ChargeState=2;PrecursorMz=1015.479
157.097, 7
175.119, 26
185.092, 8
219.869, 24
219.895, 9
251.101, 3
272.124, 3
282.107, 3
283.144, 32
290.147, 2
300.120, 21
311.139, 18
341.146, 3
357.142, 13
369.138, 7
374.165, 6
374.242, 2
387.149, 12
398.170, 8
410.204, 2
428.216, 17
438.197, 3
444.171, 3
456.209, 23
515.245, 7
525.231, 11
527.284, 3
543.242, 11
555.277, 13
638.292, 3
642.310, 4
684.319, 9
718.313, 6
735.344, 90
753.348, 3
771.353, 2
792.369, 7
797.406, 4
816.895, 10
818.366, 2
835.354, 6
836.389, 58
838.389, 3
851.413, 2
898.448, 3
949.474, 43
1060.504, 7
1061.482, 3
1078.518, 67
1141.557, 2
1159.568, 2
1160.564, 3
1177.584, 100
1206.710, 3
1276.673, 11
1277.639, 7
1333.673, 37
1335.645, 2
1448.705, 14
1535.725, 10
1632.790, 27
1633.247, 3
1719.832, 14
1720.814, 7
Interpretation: FYSPSDGVVELTPSNFDR, 99%
PTMs: none
Elemental formula: C91H132N22O31
Backbone bonds with an ion: 13 of 17
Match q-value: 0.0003
Protein's organism: Drosophila melanogaster
Observed mass: 2028.943 Da
Termini: one end was not made by the enzyme
Peaks accounted for:
157.097 → int GV
175.119 → y(1)
185.092 → int SP
251.101 → int YS
272.124 → int SPS
282.107 → int PSD-H2O
283.144 → a(2)
290.147 → y(2)
300.120 → int PSD
311.139 → b(2)
357.142 → int PSDG
387.149 → int SPSD
398.170 → b(3)
456.209 → int PSDGV
555.277 → int PSDGVV
638.292 → y(5)
718.313 → y(6)-NH3
735.344 → y(6)
816.895 → y(15)++
836.389 → y(7)
851.413 → y(16)-H2O++
949.474 → y(8)
1060.504 → y(9)-H2O
1061.482 → y(9)-NH3
1078.518 → y(9)
1159.568 → y(10)-H2O
1160.564 → y(10)-NH3
1177.584 → y(10)
1333.673 → y(12)
1448.705 → y(13)
1535.725 → y(14)
1632.790 → y(15)
1719.832 → y(16)

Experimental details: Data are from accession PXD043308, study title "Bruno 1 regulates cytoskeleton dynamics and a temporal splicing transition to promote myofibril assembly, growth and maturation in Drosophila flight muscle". The sample analysed here came from Drosophila melanogaster. The digestion used trypsin. Fragmentation was carried out by HCD, with Q Exactive HF as the instrument.